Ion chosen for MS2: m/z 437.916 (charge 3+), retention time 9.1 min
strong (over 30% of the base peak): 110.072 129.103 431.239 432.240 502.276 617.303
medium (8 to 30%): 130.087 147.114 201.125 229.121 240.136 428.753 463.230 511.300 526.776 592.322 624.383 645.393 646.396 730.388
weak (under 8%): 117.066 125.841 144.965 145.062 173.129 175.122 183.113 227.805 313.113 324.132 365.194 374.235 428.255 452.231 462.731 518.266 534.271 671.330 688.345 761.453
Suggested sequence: KGEHVHIHNLK 99%
Mods: none; Molecular formula: C58H94N20O15; Monoisotopic mass: 1310.7208 Da; Cleavages seen: 8 of 10; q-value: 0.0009; Protein: (2R)-sulfolactate sulfo-lyase subunit alpha (SAMN02745219_00776, A0A1M6CVQ7); Precursor neutral mass: 1310.726 Da; Residues the ladder does not order: G2-H4
Peak identities:
y1-18	129.103
p-17^3	432.240
Imm-H	110.072
y10^2	592.322
y1	147.114
y5	624.383
y4	511.300
y1-17	130.087
b9^2	526.776
y6	761.453
b9-17^2	518.266
y3	374.235
internal IHN	365.194
internal GEH	324.132
b5-17	534.271
b6-17	671.330
b4	452.231
b6	688.345

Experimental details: Sample origin: Desulfofundulus sp. TPOSR. Recorded for this sample: strain: TPOSR (DSM 110707); genome: GCF_011393055.1; material: cells; treatment: lactate (20 mM) as electron donor; time: mid-exponential phase. enzyme=trypsin. Instrument and fragmentation method: Orbitrap Exploris 480, HCD.